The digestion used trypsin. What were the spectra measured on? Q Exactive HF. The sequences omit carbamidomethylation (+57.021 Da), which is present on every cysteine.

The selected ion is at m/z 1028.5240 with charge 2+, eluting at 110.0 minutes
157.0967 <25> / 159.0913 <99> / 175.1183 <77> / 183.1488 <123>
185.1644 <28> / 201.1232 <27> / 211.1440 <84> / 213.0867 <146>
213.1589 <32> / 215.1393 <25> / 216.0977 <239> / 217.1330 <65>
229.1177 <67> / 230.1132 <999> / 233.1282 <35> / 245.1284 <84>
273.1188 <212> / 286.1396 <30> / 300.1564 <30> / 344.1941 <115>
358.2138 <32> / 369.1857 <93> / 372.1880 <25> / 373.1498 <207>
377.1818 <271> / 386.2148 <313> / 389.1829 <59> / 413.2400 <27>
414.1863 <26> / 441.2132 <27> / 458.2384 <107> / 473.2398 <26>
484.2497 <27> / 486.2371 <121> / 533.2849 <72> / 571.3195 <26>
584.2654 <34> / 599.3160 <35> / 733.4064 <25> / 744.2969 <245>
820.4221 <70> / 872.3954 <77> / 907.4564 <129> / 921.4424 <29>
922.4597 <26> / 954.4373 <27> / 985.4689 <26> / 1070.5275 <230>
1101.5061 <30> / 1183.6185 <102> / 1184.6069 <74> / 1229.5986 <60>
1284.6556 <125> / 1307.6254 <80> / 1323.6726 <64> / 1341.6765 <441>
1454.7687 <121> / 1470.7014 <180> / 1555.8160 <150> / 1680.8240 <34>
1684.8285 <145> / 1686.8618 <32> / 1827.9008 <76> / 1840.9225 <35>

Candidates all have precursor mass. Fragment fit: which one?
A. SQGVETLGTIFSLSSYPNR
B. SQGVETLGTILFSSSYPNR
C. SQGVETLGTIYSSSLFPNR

SQGVETLGTIYSSSLFPNR, option C. Matched fragment ions of the b and y series: 13 for A, 13 for B and 17 for C.

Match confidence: high, 99%
Ion assignments: 175.12 y1 +R, 386.21 y3 +PN, 533.28 y4 +F, 733.41 y6 +SL, 820.42 y7 +S, 907.46 y8 +S, 1070.53 y9 +Y, 1183.62 y10 +I, 1284.66 y11 +T, 1341.68 y12 +G, 1454.77 y13 +L, 1555.82 y14 +T, 1684.83 y15 +E, 1840.92 y17 +GV, 216.10 b2 +SQ, 273.12 b3 +G, 372.19 b4 +V, 369.19 y3-NH3, 1323.67 y12-H2O, 584.27 b6-H2O, 245.13 a3, 344.19 a4, 157.10 int. GV, 201.12 int. SL, 215.14 int. TL, 229.12 int. VE, 286.14 int. GVE, 358.21 int. LFP